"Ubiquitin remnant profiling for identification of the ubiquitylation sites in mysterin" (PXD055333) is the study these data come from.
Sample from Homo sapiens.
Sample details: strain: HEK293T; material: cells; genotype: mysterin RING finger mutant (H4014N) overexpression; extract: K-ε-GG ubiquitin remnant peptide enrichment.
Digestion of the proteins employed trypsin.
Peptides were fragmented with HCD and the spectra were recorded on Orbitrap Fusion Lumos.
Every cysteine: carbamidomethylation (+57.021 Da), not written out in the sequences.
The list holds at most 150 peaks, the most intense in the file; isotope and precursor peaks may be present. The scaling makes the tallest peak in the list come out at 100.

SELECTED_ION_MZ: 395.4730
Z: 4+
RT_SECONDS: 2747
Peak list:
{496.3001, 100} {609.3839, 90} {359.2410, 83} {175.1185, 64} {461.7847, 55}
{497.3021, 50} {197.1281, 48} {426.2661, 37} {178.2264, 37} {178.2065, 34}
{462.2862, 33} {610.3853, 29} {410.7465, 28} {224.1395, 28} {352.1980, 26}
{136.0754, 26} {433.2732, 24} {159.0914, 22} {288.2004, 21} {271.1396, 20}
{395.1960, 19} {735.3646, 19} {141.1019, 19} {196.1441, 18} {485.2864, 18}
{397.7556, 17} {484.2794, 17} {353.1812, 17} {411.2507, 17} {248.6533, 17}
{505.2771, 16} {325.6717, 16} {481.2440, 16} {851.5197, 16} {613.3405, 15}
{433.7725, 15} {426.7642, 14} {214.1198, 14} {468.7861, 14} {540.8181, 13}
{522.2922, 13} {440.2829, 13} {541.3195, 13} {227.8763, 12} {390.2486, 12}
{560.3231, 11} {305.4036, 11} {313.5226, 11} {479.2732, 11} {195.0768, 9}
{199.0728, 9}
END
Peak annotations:
  175.1185 y1
  224.1395 b2-H2O
  248.6533 y4++
  288.2004 y2
  352.1980 b3-H2O
  353.1812 b3-NH3
  359.2410 y3
  426.2661 y6++
  426.7642 y6++ isotope
  461.7847 y7++
  462.2862 y7++ isotope
  479.2732 y4-NH3
  481.2440 b4-H2O
  484.2794 y12+++
  496.3001 y4
  497.3021 y4 isotope
  540.8181 y9++
  541.3195 y9++ isotope
  609.3839 y5
  610.3853 y5 isotope
  851.5197 y6
Proposed peptides:
1) QLQESAAK[GG]LHALR	99%
Mods: a diglycine remnant of ubiquitin on K8
Elemental formula: C67H115N23O21
Theoretical neutral mass: 1577.8638 Da
Precursor mass error: -0.6 ppm
Backbone bonds with an ion: 9 of 12
From protein: HAUS augmin-like complex subunit 7 (HAUS7, Q99871)
Organism: Homo sapiens
Order not fixed by the main ion series: L2-E4, S5-A6